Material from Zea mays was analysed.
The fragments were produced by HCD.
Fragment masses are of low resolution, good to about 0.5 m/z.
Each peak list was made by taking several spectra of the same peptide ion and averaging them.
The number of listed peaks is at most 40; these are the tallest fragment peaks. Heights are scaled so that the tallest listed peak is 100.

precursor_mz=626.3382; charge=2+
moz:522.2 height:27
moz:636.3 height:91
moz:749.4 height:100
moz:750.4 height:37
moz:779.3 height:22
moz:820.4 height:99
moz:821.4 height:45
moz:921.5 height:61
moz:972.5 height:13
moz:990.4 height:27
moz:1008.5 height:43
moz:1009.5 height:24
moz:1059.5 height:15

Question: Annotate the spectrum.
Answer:
m/z 522.2: y4
m/z 636.3: y5 +N
m/z 749.4: y6 +I
m/z 820.4: y7 +A
m/z 921.5: y8 +T
m/z 1008.5: y9 +S
m/z 990.4: y9-H2O
m/z 1059.5: b11-H2O
m/z 750.4: y6 13C
m/z 821.4: y7 13C
m/z 1009.5: y9 13C

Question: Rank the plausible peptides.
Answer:
- GVSSTAINSFIR [0.99]

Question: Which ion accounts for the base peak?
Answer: m/z 749.4: y6, the last 6 residues (INSFIR), charge 1+.

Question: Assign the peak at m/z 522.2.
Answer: m/z 522.2 represents y4, namely the last 4 residues (SFIR), charge 1+.